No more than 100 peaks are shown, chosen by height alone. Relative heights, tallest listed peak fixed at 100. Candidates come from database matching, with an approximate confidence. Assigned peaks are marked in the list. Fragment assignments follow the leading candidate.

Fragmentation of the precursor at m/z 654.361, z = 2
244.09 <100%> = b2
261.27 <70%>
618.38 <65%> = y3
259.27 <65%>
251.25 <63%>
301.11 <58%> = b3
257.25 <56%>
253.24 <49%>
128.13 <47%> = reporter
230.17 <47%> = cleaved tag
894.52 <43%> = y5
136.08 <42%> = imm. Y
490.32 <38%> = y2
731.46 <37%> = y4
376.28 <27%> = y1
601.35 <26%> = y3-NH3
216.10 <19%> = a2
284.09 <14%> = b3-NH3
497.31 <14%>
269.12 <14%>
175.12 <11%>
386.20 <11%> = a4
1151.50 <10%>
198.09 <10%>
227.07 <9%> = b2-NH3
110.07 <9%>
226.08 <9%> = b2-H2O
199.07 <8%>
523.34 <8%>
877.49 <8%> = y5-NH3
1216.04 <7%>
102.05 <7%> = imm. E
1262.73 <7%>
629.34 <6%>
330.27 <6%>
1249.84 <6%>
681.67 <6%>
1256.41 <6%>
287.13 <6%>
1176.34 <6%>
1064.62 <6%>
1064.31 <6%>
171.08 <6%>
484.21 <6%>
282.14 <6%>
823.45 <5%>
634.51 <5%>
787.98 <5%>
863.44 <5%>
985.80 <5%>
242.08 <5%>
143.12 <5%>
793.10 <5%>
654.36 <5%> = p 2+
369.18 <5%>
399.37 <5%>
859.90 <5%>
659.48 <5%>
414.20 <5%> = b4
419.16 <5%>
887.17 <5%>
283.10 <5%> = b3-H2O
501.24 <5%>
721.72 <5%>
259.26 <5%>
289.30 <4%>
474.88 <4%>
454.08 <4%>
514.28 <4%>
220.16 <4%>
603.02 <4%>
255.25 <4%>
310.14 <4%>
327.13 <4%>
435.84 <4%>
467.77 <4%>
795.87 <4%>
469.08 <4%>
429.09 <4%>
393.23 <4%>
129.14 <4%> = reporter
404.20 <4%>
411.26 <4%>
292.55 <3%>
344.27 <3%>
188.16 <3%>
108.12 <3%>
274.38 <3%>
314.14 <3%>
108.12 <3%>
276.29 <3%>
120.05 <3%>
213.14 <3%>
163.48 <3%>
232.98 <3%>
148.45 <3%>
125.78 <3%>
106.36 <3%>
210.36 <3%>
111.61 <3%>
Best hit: NEGIYIQNK(tmt) [confident, 99%]
Modified residues: a TMT 6/10/11-plex tag on K9; Chemical formula: C55[13C]4H95N14[15N]O18; Matched intensity: 48%; Cleavages seen: 7 of 8; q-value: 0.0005; Precursor neutral mass: 1306.707 Da

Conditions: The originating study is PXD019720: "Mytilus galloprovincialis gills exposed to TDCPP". Sample species: Mytilus galloprovincialis. Sample conditions: run type: fraction series; material: gills; mixed conditions: control, solvent control (acetone) and TDCPP 10 µg/L at 7 and 28 days; extract: high pH reversed-phase peptide fraction; fraction: fraction 2. Digested with trypsin. Mass spectrometer: LTQ Orbitrap Elite.